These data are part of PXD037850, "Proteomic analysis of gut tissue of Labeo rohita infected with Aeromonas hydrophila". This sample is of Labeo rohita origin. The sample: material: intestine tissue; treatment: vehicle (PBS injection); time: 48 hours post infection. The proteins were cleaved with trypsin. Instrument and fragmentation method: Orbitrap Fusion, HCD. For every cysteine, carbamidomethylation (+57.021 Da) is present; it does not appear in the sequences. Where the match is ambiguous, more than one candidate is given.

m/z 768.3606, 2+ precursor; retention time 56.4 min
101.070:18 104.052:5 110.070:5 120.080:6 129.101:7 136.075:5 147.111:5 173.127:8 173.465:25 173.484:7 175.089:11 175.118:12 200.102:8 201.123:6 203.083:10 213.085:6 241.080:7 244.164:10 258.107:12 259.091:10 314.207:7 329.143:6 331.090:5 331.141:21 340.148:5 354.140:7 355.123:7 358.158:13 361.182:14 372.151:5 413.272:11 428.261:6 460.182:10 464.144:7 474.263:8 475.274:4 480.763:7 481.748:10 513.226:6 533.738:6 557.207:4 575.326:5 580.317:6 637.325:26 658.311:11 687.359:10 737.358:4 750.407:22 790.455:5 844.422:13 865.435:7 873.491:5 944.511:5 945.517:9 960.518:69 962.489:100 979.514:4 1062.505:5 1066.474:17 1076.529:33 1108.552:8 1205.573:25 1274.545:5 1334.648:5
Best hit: MAQENPDIYLGER [99%]
Calculated mass: 1534.7086 Da
Precursor mass error: -1.3 ppm
Matched intensity: 52%
What each peak is:
962.489,y8
1076.529,y9
637.325,y5
1205.573,y10
750.407,y6
331.141,b3
101.070,imm. Q
361.182,y3
258.107,internal-QE
175.118,y1
175.089,a2
658.311,y11-H2O++
203.083,b2
481.748,y8++
460.182,b4
200.102,internal-AQ
474.263,y4
354.140,internal-QEN-H2O
865.435,y7
213.085,internal-PD
329.143,internal-AQE
372.151,internal-QEN
136.075,imm. Y
104.052,imm. M